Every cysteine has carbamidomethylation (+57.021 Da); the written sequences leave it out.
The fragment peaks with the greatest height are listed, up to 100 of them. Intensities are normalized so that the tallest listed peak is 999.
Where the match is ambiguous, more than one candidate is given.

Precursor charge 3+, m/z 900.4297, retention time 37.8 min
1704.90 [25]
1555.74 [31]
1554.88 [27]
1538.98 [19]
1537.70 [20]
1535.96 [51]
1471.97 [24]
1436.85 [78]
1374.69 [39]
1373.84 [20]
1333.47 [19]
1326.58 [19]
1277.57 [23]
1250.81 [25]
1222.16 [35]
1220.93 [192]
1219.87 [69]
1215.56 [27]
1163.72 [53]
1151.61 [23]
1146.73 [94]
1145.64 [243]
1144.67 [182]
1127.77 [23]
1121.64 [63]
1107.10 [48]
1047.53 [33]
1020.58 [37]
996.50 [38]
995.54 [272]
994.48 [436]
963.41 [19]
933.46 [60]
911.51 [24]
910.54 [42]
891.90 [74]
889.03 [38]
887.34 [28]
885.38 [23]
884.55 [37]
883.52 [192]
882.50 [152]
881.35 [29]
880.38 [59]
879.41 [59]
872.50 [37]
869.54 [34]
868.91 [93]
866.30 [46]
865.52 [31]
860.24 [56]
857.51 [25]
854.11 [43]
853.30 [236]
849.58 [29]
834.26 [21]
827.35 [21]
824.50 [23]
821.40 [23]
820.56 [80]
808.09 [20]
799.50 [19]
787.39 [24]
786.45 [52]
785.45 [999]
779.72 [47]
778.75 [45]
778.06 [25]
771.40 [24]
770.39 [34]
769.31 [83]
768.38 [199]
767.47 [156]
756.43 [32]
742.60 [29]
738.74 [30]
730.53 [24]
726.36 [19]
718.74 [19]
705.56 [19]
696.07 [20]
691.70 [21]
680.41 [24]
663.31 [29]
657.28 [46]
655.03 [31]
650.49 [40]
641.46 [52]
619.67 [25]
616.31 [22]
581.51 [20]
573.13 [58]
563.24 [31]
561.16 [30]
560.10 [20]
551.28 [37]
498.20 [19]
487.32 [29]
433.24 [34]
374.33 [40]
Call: LRGHN(deam)EGDDPSFTQPHMYELINK - 60% or LRGHNEGDDPSFTQPHMYELINK isolated at M+1 - 10% or LRGHNEGDDPSFTQ(deam)PHMYELINK - 10%
Measured neutral mass: 2698.267 Da
What each peak is (first sequence): y3 374.33; y4 487.32; y5 616.31; y14²⁺ 853.30; b8 880.38; b8 M+1 881.35; y8 1047.53; b19²⁺ 1107.10; y9 1144.67; b20²⁺ 1163.72; b12 1326.58; y11 1373.84; b14 1555.74; y14 1704.90

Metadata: The sample comes from Cutibacterium granulosum DSM 20700. The proteins were cleaved with trypsin. Setup: Orbitrap Fusion Lumos, CID. Fragments were measured at unit resolution, so match them within 0.5 m/z.